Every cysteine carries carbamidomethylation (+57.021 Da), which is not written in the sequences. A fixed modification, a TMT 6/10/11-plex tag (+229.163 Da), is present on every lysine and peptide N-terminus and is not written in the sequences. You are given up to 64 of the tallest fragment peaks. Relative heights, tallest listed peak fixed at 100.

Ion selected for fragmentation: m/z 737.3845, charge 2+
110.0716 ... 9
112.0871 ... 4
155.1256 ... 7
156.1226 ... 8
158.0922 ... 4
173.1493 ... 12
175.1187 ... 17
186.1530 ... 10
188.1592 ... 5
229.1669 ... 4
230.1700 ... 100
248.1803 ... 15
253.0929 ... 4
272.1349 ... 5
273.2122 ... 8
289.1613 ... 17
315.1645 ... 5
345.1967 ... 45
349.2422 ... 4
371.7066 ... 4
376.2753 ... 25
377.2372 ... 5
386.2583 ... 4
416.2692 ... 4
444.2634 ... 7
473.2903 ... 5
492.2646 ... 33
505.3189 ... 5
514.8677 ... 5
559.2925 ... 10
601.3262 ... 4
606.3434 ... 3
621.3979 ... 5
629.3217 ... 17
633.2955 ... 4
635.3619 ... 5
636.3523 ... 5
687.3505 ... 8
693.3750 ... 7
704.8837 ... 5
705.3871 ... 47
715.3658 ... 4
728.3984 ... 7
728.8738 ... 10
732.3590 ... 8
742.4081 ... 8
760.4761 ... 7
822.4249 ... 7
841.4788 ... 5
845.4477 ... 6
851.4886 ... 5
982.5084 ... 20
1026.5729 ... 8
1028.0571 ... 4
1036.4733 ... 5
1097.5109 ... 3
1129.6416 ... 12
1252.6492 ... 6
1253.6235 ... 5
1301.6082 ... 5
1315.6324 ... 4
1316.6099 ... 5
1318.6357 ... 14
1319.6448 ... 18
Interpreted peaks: 175.1187 y1 +R | 289.1613 y2 +N | 633.2955 y5 +TNE | 732.3590 y6 +V | 845.4477 y7 +I | 982.5084 y8 +H | 377.2372 b1 +F | 492.2646 b2 +D | 629.3217 b3 +H | 742.4081 b4 +I | 841.4788 b5 +V | 158.0922 y1-NH3 | 272.1349 y2-NH3 | 349.2422 a1 | 601.3262 a3 | 728.8738 parent-NH3^2 | 315.1645 VTN internal | 110.0716 Imm-H | 112.0871 Imm-R-NH3 | 230.1700 intact tag
Proposed sequence: FDHIVTNENR
Posterior probability: 99%
Also possible: -
Modified residues: only the fixed ones | Chemical formula: C61[13C]4H101N18[15N]O20 | Precursor mass error: -2.1 ppm | Share of listed intensity explained: 42% | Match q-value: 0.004 | Source protein: Adiponectin A (C1QB, J9P1G2) | Residues: 139-148 | Protein's organism: Canis lupus | Observed mass: 1472.754 Da

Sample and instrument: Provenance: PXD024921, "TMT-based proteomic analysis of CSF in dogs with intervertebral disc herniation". Source organism: Canis lupus familiaris. The sample: material: cerebrospinal fluid; multiplexed groups: intervertebral disc herniation and healthy control, with pooled internal standard. Digestion of the proteins employed trypsin. MS used: Q Exactive Plus.